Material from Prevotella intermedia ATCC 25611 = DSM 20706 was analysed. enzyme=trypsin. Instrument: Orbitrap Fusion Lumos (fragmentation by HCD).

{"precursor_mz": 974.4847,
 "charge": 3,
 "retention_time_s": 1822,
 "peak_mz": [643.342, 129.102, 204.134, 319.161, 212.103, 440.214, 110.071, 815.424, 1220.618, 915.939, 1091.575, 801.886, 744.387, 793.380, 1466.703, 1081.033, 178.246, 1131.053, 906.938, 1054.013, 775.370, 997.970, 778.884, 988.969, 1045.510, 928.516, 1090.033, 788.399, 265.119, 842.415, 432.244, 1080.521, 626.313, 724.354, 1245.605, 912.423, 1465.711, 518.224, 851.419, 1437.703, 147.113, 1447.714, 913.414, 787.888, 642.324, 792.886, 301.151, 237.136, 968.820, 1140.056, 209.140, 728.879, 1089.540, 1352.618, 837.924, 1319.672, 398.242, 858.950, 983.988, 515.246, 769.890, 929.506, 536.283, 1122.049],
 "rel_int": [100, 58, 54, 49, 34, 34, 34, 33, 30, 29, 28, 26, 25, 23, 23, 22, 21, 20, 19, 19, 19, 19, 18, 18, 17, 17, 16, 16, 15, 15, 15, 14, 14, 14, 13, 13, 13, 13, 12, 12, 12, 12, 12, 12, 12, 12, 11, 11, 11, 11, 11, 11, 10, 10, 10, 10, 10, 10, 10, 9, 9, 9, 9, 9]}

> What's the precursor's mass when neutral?
Applying (m/z − 1.00728) × 3 yields 2920.432 Da.

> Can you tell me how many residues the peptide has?
25 residues long.

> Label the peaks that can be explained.
y6 (643.342); y1-H2O (129.102); y2 (204.134); y3 (319.161); internal-PN (212.103); internal-PNID (440.214); H immonium (110.071); y8 (815.424); y11 (1220.618); b15^2 (915.939); y10 (1091.575); b13^2 (801.886); y7 (744.387); b6 (793.380); b18-NH3^2 (1081.033); b19-H2O^2 (1131.053); b15-H2O^2 (906.938); b17^2 (1054.013); b6-H2O (775.370); b16-NH3^2 (988.969); b17-NH3^2 (1045.510); y9 (928.516); b18^2 isotope (1090.033); a2 (265.119); b14-H2O^2 (842.415); y4 (432.244); b18-H2O^2 (1080.521); y6-NH3 (626.313); b12-H2O^2 (724.354); b21^2 (1245.605); b7-H2O (912.423); b12 (1465.711); b4-H2O (518.224); b14^2 (851.419); a12 (1437.703); y1 (147.113); b12-H2O (1447.714); b7-NH3 (913.414); b13-H2O^2 (792.886); y3-H2O (301.151); internal-HV (237.136); p-NH3^3 (968.820); b19^2 (1140.056); internal-HV-CO (209.140); y13^2 (728.879); b18^2 (1089.540); b11 (1352.618); y12 (1319.672)

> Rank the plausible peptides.
EYKDKEHHEVGIHVEYLATPNIDGK
Match probability: 0.99
Could also be: none found

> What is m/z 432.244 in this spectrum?
You are looking at y4 at m/z 432.244, which corresponds to the last 4 residues (IDGK), charge 1+.